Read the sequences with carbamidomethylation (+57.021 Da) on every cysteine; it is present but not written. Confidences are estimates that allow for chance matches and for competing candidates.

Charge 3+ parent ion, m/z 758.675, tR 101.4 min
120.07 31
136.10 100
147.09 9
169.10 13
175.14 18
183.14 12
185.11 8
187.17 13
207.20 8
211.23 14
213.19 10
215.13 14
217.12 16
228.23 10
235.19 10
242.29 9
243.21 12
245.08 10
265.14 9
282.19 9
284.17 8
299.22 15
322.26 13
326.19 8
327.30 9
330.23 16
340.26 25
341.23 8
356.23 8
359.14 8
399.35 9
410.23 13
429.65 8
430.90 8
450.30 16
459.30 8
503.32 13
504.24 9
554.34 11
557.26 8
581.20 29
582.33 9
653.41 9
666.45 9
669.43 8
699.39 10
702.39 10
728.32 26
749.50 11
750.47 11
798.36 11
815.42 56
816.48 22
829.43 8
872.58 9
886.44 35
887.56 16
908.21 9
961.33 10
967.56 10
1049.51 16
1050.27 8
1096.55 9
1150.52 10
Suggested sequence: VDDEPLEYYTYASFMQFR
Match confidence: near certain, 99%
Modifications: none
Theoretical neutral mass: 2272.9987 Da
Matched intensity: 51%
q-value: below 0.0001
Species: Salmonella phage
Observed mass: 2273.003 Da
What each peak is: 120.07 is immonium F; 136.10 is immonium Y; 175.14 is y1; 187.17 is a2; 215.13 is b2; 322.26 is y2; 330.23 is b3; 450.30 is y3; 459.30 is b4; 581.20 is y4; 582.33 is y4 isotope; 669.43 is b6; 728.32 is y5; 798.36 is b7; 815.42 is y6; 816.48 is y6 isotope; 886.44 is y7; 887.56 is y7 isotope; 1049.51 is y8; 1150.52 is y9

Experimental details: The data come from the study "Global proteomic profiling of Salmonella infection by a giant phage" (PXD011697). Source species: Salmonella phage SPN3US. Sample details: material: cells; medium: M9CA medium with glucose. The protease here was trypsin. The data come from Orbitrap Fusion Lumos. Expect fragment mass errors of up to 0.5 m/z.